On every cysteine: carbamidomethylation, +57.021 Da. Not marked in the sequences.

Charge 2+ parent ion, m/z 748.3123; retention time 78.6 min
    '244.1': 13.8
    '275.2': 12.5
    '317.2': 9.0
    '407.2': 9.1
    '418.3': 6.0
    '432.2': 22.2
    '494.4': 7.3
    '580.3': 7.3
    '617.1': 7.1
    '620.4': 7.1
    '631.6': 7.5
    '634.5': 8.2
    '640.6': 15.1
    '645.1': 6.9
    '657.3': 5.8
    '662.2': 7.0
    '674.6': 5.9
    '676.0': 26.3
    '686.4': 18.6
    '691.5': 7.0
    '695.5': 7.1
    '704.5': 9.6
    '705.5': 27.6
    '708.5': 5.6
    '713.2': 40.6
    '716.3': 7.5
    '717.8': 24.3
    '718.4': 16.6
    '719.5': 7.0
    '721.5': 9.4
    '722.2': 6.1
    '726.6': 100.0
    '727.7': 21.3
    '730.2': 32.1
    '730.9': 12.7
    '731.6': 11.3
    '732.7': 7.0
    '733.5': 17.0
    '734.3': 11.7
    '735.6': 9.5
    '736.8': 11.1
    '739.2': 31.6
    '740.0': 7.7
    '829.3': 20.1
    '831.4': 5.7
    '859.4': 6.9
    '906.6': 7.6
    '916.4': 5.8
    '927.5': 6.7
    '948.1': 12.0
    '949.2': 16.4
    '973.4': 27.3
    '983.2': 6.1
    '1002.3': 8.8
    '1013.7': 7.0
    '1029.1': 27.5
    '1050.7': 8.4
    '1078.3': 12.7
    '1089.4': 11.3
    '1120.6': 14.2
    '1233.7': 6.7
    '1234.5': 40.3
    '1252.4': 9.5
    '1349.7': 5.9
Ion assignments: 244.1 (y2), 407.2 (y3), 494.4 (y4), 657.3 (y5), 829.3 (y7), 916.4 (y8), 973.4 (y9), 1120.6 (y10), 580.3 (b5), 1002.3 (b9), 1089.4 (b10), 1252.4 (b11), 1349.7 (b12), 1234.5 (b11-H2O), 739.2 (precursor-H2O^2+)
Call: (+43.01)-TACFGSGDYSYPK
Certainty: highly likely, 85%
Modified residues: carbamylation on the N-terminus; Chemical formula: C65H90N16O23S; Calculated mass: 1494.6085 Da; Backbone bonds with an ion: 9 of 12; Protein's organism: Bacillus subtilis; Precursor neutral mass: 1494.610 Da

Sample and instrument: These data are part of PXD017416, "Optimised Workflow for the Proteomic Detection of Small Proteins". Organism: Bacillus subtilis subsp. subtilis str. 168. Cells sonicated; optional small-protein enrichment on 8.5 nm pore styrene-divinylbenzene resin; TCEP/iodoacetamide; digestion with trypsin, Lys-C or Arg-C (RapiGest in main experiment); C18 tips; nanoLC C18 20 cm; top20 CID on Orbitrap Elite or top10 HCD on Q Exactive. Conditions of this sample: strain: 168 trp+; material: cells; extract: Lys-C digest; method: LTQ Orbitrap Elite, CID. Proteins were digested with trypsin. The fragmentation method was CID. Fragments were measured at unit resolution, so match them within 0.5 m/z.